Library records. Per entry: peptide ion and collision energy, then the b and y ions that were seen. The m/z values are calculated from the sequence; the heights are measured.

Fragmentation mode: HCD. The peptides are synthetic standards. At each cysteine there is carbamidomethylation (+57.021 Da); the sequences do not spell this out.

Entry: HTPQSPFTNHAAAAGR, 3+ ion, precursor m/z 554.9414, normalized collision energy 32
BEGIN PEAKS
175.119 <0.040> y1+
232.140 <0.040> y2+
239.114 <1.000> b2+
303.178 <0.050> y3+
327.178 <0.140> y7++
374.215 <0.110> y4+
384.199 <0.040> y8++
434.723 <0.060> y9++
445.252 <0.340> y5+
464.225 <0.010> b4+
508.257 <0.040> y10++
516.289 <0.390> y6+
551.257 <0.100> b5+
556.783 <0.260> y11++
574.268 <0.030> b10++
600.299 <0.280> y12++
609.786 <0.010> b11++
653.348 <0.140> y7+
664.329 <0.070> y13++
712.855 <0.780> y14++
763.379 <0.080> y15++
767.391 <0.100> y8+
795.378 <0.020> b7+
868.438 <0.090> y9+
1010.469 <0.050> b9+
1015.507 <0.030> y10+
1112.560 <0.260> y11+
1199.592 <0.190> y12+
1327.650 <0.020> y13+
END PEAKS

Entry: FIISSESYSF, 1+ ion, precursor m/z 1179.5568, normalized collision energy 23
BEGIN PEAKS
261.160 <0.125> b2+
374.244 <0.167> b3+
416.182 <0.062> y3+
461.276 <0.260> b4+
548.308 <0.146> b5+
632.256 <0.115> y5+
677.350 <0.594> b6+
719.288 <0.250> y6+
764.383 <0.719> b7+
806.320 <0.490> y7+
919.404 <0.375> y8+
927.446 <0.906> b8+
1014.478 <1.000> b9+
END PEAKS

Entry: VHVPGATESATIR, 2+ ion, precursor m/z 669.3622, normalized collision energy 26
BEGIN PEAKS
237.135 <0.470> b2+
336.203 <0.760> b3+
501.764 <0.040> y10++
551.299 <0.080> y11++
619.828 <0.030> y12++
777.410 <0.010> y7+
905.469 <0.020> y9+
1002.521 <1.000> y10+
1101.590 <0.160> y11+
END PEAKS

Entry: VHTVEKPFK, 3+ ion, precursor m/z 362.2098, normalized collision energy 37
BEGIN PEAKS
147.113 <0.590> y1+
196.121 <0.190> y3++
237.135 <1.000> b2+
294.181 <0.750> y2+
338.182 <0.490> b3+
374.224 <0.050> y6++
391.234 <0.970> y3+
437.251 <0.030> b4+
519.329 <0.100> y4+
566.293 <0.010> b5+
648.372 <0.070> y5+
747.440 <0.030> y6+
848.488 <0.020> y7+
END PEAKS

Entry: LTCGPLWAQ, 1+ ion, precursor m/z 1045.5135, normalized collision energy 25
BEGIN PEAKS
147.076 <0.030> y1+
404.193 <0.110> y3+
432.191 <0.040> b4+
529.244 <0.100> b5+
642.328 <0.370> b6+
671.351 <0.400> y6+
828.407 <1.000> b7+
831.382 <0.380> y7+
899.444 <0.820> b8+
932.429 <0.060> y8+
END PEAKS

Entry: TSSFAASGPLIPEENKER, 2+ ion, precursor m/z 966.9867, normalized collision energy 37
BEGIN PEAKS
175.119 <0.130> y1+
189.087 <0.050> b2+
276.119 <0.040> b3+
304.162 <0.030> y2+
432.257 <0.040> y3+
494.225 <0.020> b5+
546.299 <0.130> y4+
565.262 <0.020> b6+
675.342 <0.130> y5+
709.315 <0.050> b8+
804.385 <0.020> y6+
806.368 <0.010> b9+
901.437 <1.000> y7+
1014.521 <0.120> y8+
1127.605 <0.040> y9+
1224.658 <0.310> y10+
1281.680 <0.350> y11+
1368.712 <0.350> y12+
1439.749 <0.200> y13+
1510.786 <0.110> y14+
END PEAKS

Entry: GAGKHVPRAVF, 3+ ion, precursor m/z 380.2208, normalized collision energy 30
BEGIN PEAKS
129.066 <0.090> b2+
166.086 <0.260> y1+
226.124 <0.080> b5++
275.658 <0.020> b6++
295.176 <0.060> y5++
314.182 <0.040> b4+
402.235 <0.060> b8++
413.240 <0.160> y7++
437.754 <0.110> b9++
451.241 <0.170> b5+
487.288 <0.100> b10++
492.293 <0.040> y4+
505.798 <0.100> y9++
541.317 <0.020> y10++
550.310 <0.030> b6+
589.346 <1.000> y5+
688.414 <0.140> y6+
825.473 <0.060> y7+
END PEAKS

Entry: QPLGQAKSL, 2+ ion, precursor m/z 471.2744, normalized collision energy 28
BEGIN PEAKS
132.102 <0.310> y1+
219.134 <0.820> y2+
226.119 <0.030> b2+
273.666 <0.030> y5++
302.177 <0.020> y6++
339.203 <0.050> b3+
347.229 <0.360> y3+
358.719 <0.220> y7++
362.211 <0.020> b7++
396.224 <0.290> b4+
405.727 <0.280> b8++
407.245 <0.140> y8++
418.266 <0.690> y4+
546.325 <0.200> y5+
603.346 <1.000> y6+
716.430 <0.460> y7+
723.415 <0.030> b7+
810.447 <0.050> b8+
813.483 <0.040> y8+
END PEAKS

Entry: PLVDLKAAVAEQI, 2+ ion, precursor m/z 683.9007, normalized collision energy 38
BEGIN PEAKS
132.102 <0.150> y1+
211.144 <1.000> b2+
260.160 <0.160> y2+
310.213 <0.200> b3+
369.231 <0.020> b7++
404.750 <0.060> b8++
425.239 <0.640> b4+
454.284 <0.030> b9++
489.803 <0.020> b10++
538.324 <0.250> b5+
666.419 <0.120> b6+
737.456 <0.160> b7+
808.493 <0.190> b8+
829.478 <0.020> y8+
907.561 <0.090> b9+
942.562 <0.020> y9+
978.598 <0.060> b10+
1057.589 <0.020> y10+
1107.641 <0.050> b11+
1156.657 <0.020> y11+
END PEAKS